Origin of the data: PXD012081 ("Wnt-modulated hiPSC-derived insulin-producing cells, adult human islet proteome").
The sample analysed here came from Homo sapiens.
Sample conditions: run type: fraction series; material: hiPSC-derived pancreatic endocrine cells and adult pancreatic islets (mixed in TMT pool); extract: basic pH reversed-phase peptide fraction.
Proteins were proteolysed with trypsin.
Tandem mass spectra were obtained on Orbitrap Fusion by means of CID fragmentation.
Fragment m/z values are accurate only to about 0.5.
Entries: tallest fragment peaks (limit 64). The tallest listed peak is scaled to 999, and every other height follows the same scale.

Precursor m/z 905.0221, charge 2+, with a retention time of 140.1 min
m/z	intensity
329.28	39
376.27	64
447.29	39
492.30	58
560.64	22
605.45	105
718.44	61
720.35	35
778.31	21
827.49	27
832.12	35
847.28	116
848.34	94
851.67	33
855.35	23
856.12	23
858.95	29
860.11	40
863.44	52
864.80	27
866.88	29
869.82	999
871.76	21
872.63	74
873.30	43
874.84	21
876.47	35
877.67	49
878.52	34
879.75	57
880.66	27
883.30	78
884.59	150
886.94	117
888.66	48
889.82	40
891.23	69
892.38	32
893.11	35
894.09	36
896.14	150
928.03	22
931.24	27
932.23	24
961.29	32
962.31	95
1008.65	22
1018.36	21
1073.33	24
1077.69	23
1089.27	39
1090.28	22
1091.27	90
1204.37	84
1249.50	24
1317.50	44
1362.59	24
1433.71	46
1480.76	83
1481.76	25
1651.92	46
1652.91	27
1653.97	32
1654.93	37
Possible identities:
#1 [TMT6plex]-VYLLENGAC[Carbamidomethyl]LAK[TMT6plex] [tentative]
#2 [TMT6plex]-VYLLENGAC[Carbamidomethyl]IAK[TMT6plex] [tentative]
The I/L forms fit the peaks equally well.
Observed mass: 1808.030 Da
Fragment assignments, taking the likeliest candidate: 329.28 = b_1, 376.27 = y_1, 447.29 = y_2, 492.30 = b_2, 605.45 = b_3, 718.44 = b_4, 720.35 = y_4, 847.28 = b_5, 896.14 = precursor-H2O(2+), 961.29 = b_6, 962.31 = y_7, 1018.36 = b_7, 1073.33 = y_8-H2O, 1091.27 = y_8, 1204.37 = y_9, 1249.50 = b_9, 1362.59 = b_10, 1433.71 = b_11, 1480.76 = y_11, 1481.76 = y_11 M+1